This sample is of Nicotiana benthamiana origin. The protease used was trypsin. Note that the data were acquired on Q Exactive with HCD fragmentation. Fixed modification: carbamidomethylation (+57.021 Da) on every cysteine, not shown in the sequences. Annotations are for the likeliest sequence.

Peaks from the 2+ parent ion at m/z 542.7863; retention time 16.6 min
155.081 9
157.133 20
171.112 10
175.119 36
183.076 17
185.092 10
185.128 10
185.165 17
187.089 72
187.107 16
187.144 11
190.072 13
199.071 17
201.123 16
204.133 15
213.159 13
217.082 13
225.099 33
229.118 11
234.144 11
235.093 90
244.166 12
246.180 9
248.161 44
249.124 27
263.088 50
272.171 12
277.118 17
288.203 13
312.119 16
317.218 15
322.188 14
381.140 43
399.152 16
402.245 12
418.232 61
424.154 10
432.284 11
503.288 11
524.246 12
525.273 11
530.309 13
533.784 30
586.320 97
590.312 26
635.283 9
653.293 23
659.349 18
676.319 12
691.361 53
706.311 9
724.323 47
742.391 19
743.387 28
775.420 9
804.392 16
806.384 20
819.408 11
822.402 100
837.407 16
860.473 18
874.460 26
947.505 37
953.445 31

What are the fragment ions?
225.099: b2, 248.161: y2, 322.188: y6-17^2, 432.284: y4, 533.784: prec-18^2, 635.283: b6-18, 653.293: b6, 706.311: b7-18, 724.323: b7, 819.408: b8-18, 837.407: b8, 860.473: y8, 947.505: y9

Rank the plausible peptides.
1) HSEALDAITK [0.99]